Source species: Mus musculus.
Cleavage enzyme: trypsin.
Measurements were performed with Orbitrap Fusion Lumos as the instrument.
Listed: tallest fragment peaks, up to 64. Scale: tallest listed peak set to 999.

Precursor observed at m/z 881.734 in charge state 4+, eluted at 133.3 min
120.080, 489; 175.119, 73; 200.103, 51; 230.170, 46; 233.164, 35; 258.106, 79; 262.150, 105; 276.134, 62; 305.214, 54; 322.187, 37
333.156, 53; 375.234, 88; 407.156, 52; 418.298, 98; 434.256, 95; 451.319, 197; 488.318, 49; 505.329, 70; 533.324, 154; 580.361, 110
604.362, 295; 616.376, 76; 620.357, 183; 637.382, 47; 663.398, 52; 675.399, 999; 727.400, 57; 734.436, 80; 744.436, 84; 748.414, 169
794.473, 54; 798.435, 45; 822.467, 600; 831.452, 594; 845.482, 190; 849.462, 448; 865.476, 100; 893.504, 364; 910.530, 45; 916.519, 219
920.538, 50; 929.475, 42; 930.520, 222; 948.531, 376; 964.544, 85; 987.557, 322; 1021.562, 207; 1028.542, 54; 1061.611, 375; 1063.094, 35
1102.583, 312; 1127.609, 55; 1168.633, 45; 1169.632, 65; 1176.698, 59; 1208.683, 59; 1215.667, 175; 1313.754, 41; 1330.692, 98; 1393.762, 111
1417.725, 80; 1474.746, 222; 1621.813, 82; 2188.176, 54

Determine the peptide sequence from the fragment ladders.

For the precursor at m/z 881.734 in charge state 4+, the neutral mass is 3522.907 Da.

y ladder (C-terminus first), start = water + proton (19.018):
y1 451.319: +432.301 = K(+304.21)
y2 580.361: +129.042 = E
y3 727.400: +147.039 = M(+15.99)
y4 798.435: +71.035 = A
y5 929.475: +131.040 = M
y6 1028.542: +99.067 = V
y7 1127.609: +99.067 = V
y(n) 2188.176: +1060.567 = a gap, not read here
Interval from the last y ion to the full peptide (MH+): 1335.74 = a gap, not read here

From the N-terminus, the b series, with one proton (1.007) as its origin:
b1 418.298: +417.291 = L/I with the terminal +304.21
b2 505.329: +87.031 = S
b3 620.357: +115.028 = D
b4 748.414: +128.057 = Q
b5 849.462: +101.048 = T
b6 948.531: +99.069 = V
b7 1061.611: +113.080 = L/I
b8 1208.683: +147.072 = F
b10 1393.762: +185.079 = a gap consistent with A + N, or G + Q

Joining the ladders at b 1208.683 and y 2188.176: 128.06 = Q
Joining the ladders at b 1393.762 and y 2188.176: 57.02 = G
Joining the ladders at b 1393.762 and y 1127.609: 1003.55 = a gap, not read here

Sequence with mass gaps: [TMTpro]-LSDQTVLFQG(1003.55 Da)VVMAM[Oxidation]EK[TMTpro]. L is written for L/I.

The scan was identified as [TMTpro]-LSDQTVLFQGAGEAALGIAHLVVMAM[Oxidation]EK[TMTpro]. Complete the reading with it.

1003.55 = AGEAALGIAHL (calculated 1003.545)
The peptide's calculated mass is 3522.908 Da.

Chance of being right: 98%
Fragment matches: y1 +K[TMTpro] at 451.319, y2 +E at 580.361, y3 +M[Oxidation] at 727.400, y4 +A at 798.435, y5 +M at 929.475, y6 +V at 1028.542, y7 +V at 1127.609, y19 at 2188.176, b1 +[TMTpro]-L at 418.298, b2 +S at 505.329, b3 +D at 620.357, b4 +Q at 748.414, b5 +T at 849.462, b6 +V at 948.531, b7 +L at 1061.611, b8 +F at 1208.683, b10 +QG at 1393.762, y3-CH4SO at 663.398, y4-CH4SO at 734.436, y5-CH4SO at 865.476, y6-CH4SO at 964.544, y8-CH4SO at 1176.698, y9-CH4SO at 1313.754, y14-NH3 2+ at 893.504, y17-H2O 2+ at 1021.562, b5-H2O at 831.452, b6-H2O at 930.520, a6 at 920.538, int AGE at 258.106, int FQ at 276.134, int IAH at 322.187, int FQG at 333.156, Imm-F at 120.080, whole tag at 305.214
Likely co-fragmented peptide: [TMTpro]-EVAAFAQFGSDLDAATQQLLSR (3+, m/z 881.46): y1 at 175.119, y2 at 262.150, y3 at 375.234, y4 at 488.318, b2 at 533.324, b3 at 604.362, y5 at 616.376, b4 at 675.399, y6 at 744.436, b5 at 822.467, y7 at 845.482, y8 at 916.519, y9 at 987.557, y10 at 1102.583, b8 at 1168.633, y11 at 1215.667, y12 at 1330.692, y13 at 1417.725, y14 at 1474.746, y15 at 1621.813